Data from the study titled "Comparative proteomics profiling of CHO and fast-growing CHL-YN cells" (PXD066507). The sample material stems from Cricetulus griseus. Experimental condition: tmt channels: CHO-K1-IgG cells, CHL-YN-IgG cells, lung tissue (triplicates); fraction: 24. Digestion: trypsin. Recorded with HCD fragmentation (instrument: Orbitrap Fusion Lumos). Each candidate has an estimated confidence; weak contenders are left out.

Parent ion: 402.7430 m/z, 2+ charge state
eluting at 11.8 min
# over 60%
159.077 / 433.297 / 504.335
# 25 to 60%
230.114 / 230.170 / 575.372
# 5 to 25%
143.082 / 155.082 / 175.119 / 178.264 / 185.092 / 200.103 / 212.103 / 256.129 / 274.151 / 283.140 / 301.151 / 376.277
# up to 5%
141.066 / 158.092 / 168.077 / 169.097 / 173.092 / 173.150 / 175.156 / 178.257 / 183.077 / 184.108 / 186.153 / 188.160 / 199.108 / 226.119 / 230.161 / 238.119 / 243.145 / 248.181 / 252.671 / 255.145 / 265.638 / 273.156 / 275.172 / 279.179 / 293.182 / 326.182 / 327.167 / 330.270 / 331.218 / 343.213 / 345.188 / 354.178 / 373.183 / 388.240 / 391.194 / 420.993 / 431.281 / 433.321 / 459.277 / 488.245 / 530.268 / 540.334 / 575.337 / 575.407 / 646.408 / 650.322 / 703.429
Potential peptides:
#1 TGAAAGK(+229.16) - 99%
Modifications: a TMT 6/10/11-plex tag on K7
Chemical formula: C31[13C]4H62N9[15N]O11
Monoisotopic mass: 803.4704 Da
Mass error: +1.3 ppm
Explained intensity: 77%
Bonds covered: 6 of 6
Precursor neutral mass: 803.471 Da
Interpreted peaks:
b2-H2O 141.07
internal-AA 143.08
b2 159.08
internal-GAA 200.10
b3-H2O 212.10
b3 230.11
intact tag 230.17
a4 273.16
b4-H2O 283.14
b4 301.15
b5-H2O 354.18
y1 376.28
y2 433.30
y3 504.34
y4 575.37
y5 646.41
y6 703.43